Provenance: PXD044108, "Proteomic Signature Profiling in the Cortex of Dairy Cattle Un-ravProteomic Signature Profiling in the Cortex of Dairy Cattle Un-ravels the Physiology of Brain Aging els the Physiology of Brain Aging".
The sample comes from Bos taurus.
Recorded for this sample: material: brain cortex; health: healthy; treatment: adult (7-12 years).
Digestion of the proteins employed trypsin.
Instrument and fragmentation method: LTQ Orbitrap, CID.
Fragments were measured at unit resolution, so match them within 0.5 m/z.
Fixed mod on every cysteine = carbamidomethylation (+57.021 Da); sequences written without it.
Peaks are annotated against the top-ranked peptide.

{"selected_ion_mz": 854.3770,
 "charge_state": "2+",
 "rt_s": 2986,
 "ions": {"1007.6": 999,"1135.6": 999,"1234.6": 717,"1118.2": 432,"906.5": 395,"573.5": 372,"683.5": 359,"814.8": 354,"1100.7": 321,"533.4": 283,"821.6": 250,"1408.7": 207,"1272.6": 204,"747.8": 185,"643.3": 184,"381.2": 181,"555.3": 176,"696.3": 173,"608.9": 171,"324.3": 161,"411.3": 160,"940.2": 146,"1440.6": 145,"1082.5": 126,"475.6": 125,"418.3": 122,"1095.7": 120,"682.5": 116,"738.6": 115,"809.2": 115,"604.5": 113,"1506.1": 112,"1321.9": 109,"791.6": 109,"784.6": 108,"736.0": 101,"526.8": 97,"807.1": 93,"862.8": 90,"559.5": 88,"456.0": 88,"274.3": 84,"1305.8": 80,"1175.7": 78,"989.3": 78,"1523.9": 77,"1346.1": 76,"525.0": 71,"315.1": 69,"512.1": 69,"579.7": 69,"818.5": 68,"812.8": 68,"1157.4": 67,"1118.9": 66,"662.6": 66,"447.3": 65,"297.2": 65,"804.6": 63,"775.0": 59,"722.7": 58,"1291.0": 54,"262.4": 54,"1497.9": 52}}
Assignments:
1007.6  y(9)
1135.6  y(10)
1234.6  y(11)
906.5  y(8)
573.5  b(6)
683.5  b(7)-H2O
533.4  y(5)
1408.7  y(13)
1272.6  b(12)-H2O
555.3  b(6)-H2O
608.9  y(11)-H2O++
418.3  y(4)
1321.9  y(12)
791.6  y(7)
559.5  y(10)-H2O++
1175.7  b(11)
1523.9  y(14)
662.6  y(6)
Proposed sequence: IADSSVQTDEEDGEGR
Confidence: 90%
Other possibilities: nothing close
Error: +9.6 ppm | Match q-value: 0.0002 | Source protein: Bassoon presynaptic cytomatrix protein (BSN, E1BMN9) | Position in protein: 2565-2580 | Organism: Bos taurus | Order taken from the database: I1-A2, G13-R16